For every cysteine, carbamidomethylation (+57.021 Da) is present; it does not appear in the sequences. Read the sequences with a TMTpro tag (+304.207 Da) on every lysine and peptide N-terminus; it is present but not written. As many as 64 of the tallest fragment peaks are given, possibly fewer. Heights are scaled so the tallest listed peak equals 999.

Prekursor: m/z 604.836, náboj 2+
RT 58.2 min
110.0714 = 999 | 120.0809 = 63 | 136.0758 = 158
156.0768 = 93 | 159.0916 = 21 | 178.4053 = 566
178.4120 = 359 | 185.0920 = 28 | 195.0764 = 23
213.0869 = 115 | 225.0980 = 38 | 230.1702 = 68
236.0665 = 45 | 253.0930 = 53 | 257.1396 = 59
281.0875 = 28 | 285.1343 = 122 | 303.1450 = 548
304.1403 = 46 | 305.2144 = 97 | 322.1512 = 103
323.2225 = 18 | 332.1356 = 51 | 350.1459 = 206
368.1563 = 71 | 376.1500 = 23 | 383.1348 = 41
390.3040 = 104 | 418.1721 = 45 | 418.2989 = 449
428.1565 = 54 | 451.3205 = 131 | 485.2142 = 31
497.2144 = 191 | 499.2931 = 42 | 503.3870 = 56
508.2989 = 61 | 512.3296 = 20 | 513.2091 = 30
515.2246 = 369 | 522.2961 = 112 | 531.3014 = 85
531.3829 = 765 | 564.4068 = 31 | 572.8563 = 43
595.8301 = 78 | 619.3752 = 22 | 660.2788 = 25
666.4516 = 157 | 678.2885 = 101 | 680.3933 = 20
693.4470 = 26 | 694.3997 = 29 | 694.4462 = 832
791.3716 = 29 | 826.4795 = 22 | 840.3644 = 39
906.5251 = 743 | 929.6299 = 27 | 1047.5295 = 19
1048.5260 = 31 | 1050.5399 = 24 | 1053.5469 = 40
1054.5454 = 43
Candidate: LLYPDHF
Conf.: 99%
Mods: only the fixed ones | Molecular formula: C53[13C]7H86N10[15N]2O14 | Share of listed intensity explained: 73% | Cleavages seen: 6 of 6 | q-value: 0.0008 | Cleavage: one end was not made by the enzyme
Labelled peaks: immonium H at 110.0714; immonium F at 120.0809; immonium Y at 136.0758; internal PD-CO at 185.0920; internal PD at 213.0869; internal DH-CO at 225.0980; internal DH at 253.0930; y2-H2O at 285.1343; y2 at 303.1450; whole tag at 305.2144; internal PDH at 350.1459; internal YPD at 376.1500; a1 at 390.3040; y3 at 418.1721; b1 at 418.2989; y4-H2O at 497.2144; a2 at 503.3870; internal YPDH at 513.2091; y4 at 515.2246; b6 2+ at 522.2961; b2 at 531.3829; precursor-H2O 2+ at 595.8301; y5-H2O at 660.2788; a3 at 666.4516; y5 at 678.2885; b3 at 694.4462; y6 at 791.3716; b5 at 906.5251

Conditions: This sample is of Homo sapiens origin. Sample conditions: strain: HCT116; material: cell lysate; extract: soluble fraction after 48-58 °C heat gradient; multiplexed treatments: water control, O-acetyl-ADP-ribose, ADP-ribose, nicotinamide, NAD, AMP (1 mM each). The protein sample was treated with trypsin for digestion. For these measurements the instrument was Orbitrap Fusion Lumos and fragmentation was done by HCD.